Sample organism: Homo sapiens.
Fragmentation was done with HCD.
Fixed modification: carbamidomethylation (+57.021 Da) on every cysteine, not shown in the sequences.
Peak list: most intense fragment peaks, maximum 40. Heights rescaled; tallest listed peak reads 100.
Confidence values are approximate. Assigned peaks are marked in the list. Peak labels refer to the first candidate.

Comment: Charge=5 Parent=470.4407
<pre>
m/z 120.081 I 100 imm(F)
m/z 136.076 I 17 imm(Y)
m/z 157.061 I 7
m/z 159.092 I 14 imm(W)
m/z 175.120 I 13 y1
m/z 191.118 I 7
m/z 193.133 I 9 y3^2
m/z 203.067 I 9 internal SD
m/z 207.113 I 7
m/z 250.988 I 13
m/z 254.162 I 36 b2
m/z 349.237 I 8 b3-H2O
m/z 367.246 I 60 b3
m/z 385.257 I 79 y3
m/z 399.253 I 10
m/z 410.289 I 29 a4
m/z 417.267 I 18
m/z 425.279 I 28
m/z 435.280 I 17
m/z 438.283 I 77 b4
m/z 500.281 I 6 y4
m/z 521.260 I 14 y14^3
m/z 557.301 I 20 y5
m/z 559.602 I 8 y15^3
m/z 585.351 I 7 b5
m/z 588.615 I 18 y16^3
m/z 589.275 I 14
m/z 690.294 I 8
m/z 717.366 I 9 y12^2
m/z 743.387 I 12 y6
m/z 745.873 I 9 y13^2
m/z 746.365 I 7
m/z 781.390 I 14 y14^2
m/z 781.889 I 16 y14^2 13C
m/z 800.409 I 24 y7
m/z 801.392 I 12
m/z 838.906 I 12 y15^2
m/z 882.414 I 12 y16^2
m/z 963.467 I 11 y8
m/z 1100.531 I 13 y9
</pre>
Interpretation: RPLAFSDAGPHVHYGWGDPIR (99%)
Precursor mass error: +2.6 ppm
Precursor neutral mass: 2347.167 Da